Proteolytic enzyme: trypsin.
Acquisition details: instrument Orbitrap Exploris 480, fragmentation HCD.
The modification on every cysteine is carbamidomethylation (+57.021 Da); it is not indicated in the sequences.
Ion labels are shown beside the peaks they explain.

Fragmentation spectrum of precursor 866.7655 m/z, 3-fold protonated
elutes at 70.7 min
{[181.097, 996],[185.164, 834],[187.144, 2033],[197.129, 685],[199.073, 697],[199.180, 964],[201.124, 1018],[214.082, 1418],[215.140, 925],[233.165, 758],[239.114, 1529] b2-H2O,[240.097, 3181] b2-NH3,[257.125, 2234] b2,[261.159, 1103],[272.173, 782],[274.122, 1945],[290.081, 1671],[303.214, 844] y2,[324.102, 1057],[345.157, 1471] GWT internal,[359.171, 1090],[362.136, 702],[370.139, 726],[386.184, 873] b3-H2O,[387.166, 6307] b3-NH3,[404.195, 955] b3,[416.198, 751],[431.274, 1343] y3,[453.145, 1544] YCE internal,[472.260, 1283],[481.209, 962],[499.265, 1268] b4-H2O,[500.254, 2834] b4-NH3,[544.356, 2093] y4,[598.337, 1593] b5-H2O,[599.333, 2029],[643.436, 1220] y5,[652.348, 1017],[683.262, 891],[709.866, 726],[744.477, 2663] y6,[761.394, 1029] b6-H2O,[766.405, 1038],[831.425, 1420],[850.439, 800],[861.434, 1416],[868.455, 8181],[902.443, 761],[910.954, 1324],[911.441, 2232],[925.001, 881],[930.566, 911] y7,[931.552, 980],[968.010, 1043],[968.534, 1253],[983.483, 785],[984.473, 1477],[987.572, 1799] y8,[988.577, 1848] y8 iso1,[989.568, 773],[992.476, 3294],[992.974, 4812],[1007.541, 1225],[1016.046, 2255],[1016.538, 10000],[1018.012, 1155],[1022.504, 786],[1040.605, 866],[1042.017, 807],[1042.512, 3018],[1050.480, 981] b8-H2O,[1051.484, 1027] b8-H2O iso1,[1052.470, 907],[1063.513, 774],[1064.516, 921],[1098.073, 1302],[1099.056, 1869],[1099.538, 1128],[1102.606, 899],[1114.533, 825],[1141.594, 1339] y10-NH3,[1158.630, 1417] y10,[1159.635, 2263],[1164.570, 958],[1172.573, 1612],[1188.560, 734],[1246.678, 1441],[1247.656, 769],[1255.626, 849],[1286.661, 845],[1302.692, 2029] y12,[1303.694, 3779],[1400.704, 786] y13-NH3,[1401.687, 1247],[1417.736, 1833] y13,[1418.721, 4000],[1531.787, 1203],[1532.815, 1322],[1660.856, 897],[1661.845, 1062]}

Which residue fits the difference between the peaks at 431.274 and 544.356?
A gap of 113.082 fits leucine or isoleucine (L/I), residue mass 113.084.

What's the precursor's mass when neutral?
2597.275 Da, from (m/z − 1.00728) × 3.

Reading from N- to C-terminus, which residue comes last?
It is arginine (R).

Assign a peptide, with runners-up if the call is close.
QQFLVYCEIDGSGNGWTVLQKR
Probability correct: 0.99

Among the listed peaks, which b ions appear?
b2 and b3.

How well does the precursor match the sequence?
Computed m/z 866.7638, giving +1.9 ppm error.

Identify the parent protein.
Fibrinogen gamma chain (Fgg, Q8VCM7), residues 201 to 222.

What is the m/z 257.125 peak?
m/z 257.125 is assigned as b2, that is, the first 2 residues (QQ), charge 1+.